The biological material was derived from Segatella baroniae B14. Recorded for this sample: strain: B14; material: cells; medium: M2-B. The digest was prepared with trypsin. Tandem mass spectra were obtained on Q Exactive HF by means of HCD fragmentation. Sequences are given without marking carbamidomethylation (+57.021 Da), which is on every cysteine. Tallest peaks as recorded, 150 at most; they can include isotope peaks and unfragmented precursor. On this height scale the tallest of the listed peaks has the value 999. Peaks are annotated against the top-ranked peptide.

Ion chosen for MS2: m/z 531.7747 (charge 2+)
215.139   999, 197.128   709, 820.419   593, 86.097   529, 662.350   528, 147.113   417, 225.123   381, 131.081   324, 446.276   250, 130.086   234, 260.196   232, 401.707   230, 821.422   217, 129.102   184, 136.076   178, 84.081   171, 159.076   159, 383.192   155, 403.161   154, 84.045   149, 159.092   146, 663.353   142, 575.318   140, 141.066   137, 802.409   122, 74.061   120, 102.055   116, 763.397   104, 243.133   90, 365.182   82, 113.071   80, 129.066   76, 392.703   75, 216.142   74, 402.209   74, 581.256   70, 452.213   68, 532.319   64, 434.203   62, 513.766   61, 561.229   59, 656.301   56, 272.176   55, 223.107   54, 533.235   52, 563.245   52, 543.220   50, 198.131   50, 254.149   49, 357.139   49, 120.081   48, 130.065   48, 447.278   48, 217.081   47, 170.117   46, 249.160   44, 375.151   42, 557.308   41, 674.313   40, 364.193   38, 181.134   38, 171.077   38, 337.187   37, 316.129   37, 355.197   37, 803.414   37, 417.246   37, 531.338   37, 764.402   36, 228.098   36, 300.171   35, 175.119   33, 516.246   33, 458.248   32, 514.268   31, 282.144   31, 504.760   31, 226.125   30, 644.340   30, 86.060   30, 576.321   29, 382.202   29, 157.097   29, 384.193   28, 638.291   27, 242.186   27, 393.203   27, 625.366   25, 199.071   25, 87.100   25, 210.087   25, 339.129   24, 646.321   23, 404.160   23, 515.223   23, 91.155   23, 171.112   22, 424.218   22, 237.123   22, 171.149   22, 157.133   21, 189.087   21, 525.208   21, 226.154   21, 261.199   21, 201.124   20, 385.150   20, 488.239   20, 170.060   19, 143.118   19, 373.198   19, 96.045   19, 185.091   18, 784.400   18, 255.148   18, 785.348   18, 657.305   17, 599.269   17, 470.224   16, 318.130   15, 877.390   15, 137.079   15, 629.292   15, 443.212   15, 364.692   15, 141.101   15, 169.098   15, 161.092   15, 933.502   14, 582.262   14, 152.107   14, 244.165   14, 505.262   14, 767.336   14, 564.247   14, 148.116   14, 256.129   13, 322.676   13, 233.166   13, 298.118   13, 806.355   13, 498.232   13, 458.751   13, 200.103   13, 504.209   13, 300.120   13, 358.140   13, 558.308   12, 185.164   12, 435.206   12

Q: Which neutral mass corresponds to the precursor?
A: By the relation M = (m/z − 1.00728) × 2, M is 1061.535 Da.

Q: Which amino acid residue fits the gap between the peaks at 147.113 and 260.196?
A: The separation is 113.083, consistent with leucine or isoleucine (L/I) at residue mass 113.084.

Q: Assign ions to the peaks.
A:
ion	m/z
imm. T	74.06
imm. E-H2O	84.05
imm. K-NH3	84.08
imm. L/I	86.10
imm. L/I M+1	87.10
a1	102.06
y1-H2O	129.10
y1-NH3	130.09
internal-GT-CO	131.08
internal-GT-H2O	141.07
internal-LG-CO	143.12
y1	147.11
y1 M+1	148.12
internal-GT	159.08
imm. W	159.09
internal-TS-CO	161.09
internal-TS-H2O	171.08
internal-LG	171.11
internal-TS	189.09
internal-SE-H2O	199.07
a2	215.14
a2 M+1	216.14
internal-SE	217.08
b2-H2O	225.12
b2-H2O M+1	226.13
y2-H2O	242.19
b2	243.13
y2	260.20
y2 M+1	261.20
internal-WL-CO	272.18
b3-H2O	282.14
internal-EW-H2O	298.12
internal-TSE-H2O	300.12
internal-WL	300.17
internal-EW	316.13
internal-TSE	318.13
y5-H2O++	322.68
y6-H2O++	373.20
internal-GTSE	375.15
y6++	382.20
b4-H2O	383.19
b4-H2O M+1	384.19
internal-SEW-H2O	385.15
y7-H2O++	401.71
y7-H2O++ M+1	402.21
internal-SEW	403.16
y3	446.28
y3 M+1	447.28
y8-H2O++	458.25
y8-H2O++ M+1	458.75
b5-H2O	470.22
b5	488.24
internal-TSEW	504.21
internal-SEWL	516.25
y4-H2O	557.31
y4-H2O M+1	558.31
y4	575.32
y4 M+1	576.32
b6-H2O	599.27
y5-H2O	644.34
y5	662.35
y5 M+1	663.35
y6	763.40
y6 M+1	764.40
b7-H2O	785.35
y7-H2O	802.41
y7-H2O M+1	803.41
y7	820.42
y7 M+1	821.42
y8	933.50

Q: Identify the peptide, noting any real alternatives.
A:
1. ELGTSEWLK - high

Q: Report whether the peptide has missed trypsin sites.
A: No missed cleavages.

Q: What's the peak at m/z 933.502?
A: Peak at m/z 933.502, assigned y8: the last 8 residues (LGTSEWLK), charge 1+.

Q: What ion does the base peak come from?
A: The ion a2 accounts for m/z 215.139: the first 2 residues (EL), charge 1+, minus CO.

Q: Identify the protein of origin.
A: ZbpA protein (PBR_1901, D8DUZ4), residues 19 to 27.